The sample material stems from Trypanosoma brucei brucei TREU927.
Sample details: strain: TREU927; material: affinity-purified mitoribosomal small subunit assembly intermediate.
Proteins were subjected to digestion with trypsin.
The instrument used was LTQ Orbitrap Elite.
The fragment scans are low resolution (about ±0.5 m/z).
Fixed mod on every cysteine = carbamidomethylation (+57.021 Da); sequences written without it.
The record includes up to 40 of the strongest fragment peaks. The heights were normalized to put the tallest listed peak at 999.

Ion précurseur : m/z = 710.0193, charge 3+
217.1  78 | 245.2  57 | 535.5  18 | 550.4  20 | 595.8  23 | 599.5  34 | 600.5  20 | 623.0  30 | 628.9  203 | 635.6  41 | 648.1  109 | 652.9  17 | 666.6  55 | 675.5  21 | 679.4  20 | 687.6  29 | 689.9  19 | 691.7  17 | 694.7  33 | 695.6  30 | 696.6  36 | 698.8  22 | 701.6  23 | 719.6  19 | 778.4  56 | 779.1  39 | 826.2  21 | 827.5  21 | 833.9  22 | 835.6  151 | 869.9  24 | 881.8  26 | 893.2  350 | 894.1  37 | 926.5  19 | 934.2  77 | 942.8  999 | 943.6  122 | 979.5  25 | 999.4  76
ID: MIVDNFNPQHVHYIAAMK, high, 99%
Molecular formula: C96H146N26O25S2 | Theoretical neutral mass: 2127.0394 Da | Matched intensity: 67% | Bonds covered: 5 of 17 | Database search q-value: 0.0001 | Species: Trypanosoma brucei | Measured neutral mass: 2127.036 Da | Order not shown by the fragments: M1-I2, F6-P8, Q9-K18
Labelled peaks:
217.1,a2
245.2,b2
599.5,y10++
628.9,y16+++
648.1,y11++ or b11++
778.4,y13++
835.6,y14++
893.2,y15++
942.8,y16++